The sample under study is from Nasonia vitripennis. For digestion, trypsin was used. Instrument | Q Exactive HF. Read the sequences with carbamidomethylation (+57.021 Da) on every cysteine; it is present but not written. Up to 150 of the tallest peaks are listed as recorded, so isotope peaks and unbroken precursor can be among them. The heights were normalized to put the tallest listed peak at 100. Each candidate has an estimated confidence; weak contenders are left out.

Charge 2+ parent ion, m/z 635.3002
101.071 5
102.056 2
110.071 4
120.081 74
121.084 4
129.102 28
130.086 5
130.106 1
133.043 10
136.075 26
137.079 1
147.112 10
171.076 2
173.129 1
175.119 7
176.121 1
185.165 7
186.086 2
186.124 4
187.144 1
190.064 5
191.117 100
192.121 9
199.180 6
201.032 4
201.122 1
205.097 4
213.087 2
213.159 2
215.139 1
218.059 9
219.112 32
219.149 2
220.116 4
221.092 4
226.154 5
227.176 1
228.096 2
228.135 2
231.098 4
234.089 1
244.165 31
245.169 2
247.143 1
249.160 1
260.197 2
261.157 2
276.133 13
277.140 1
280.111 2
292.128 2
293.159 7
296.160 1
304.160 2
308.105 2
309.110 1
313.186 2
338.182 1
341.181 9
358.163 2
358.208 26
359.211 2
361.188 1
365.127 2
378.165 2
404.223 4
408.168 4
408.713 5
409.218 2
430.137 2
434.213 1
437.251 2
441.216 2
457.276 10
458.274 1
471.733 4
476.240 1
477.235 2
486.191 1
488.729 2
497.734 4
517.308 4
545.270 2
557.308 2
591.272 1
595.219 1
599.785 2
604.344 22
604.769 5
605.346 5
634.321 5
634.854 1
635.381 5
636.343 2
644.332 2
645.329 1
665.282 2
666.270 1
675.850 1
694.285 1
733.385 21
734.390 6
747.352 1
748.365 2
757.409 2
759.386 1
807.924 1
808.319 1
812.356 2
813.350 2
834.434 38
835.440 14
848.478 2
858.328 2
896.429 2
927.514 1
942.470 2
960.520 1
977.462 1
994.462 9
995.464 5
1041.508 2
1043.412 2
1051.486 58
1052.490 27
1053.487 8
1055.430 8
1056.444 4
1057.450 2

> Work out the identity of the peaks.
147.112 y1, 244.165 y2, 358.208 y3, 457.276 y4, 604.344 y5, 733.385 y6, 834.434 y7, 994.462 y8, 497.734 y8^2, 1051.486 y9, 599.785 y10^2, 219.112 b2, 276.133 b3, 129.102 y1-18, 130.086 y1-17, 226.154 y2-18, 341.181 y3-17, 408.713 y7-18^2, 488.729 y8-18^2, 591.272 y10-17^2, 191.117 a2, 190.064 int GC-28, 205.097 int FG, 213.087 int TE-18, 218.059 int GC, 219.149 int FV-28, 231.098 int TE, 247.143 int FV, 361.188 int FVN, 365.127 int FGC, 378.165 int TEF, 477.235 int TEFV, 102.056 Imm-E, 120.081 Imm-F, 133.043 Imm-C(cam), 121.084 Imm-F 13C, 130.106 y1-18 13C, 192.121 a2 13C, 220.116 b2 13C, 245.169 y2 13C, 359.211 y3 13C, 409.218 y7-18^2 13C, 605.346 y5 13C, 734.390 y6 13C, 835.440 y7 13C, 995.464 y8 13C, 1052.490 y9 13C, 1053.487 y9 13C2

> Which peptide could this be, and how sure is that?
* AFGCTEFVNPK - 99%

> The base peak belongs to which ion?
The peak at m/z 191.117 comes from a2, that is, the first 2 residues (AF), charge 1+, minus CO.

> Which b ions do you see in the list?
b2 and b3.

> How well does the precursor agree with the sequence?
m/z (calc) = 635.3003; error = -0.1 ppm.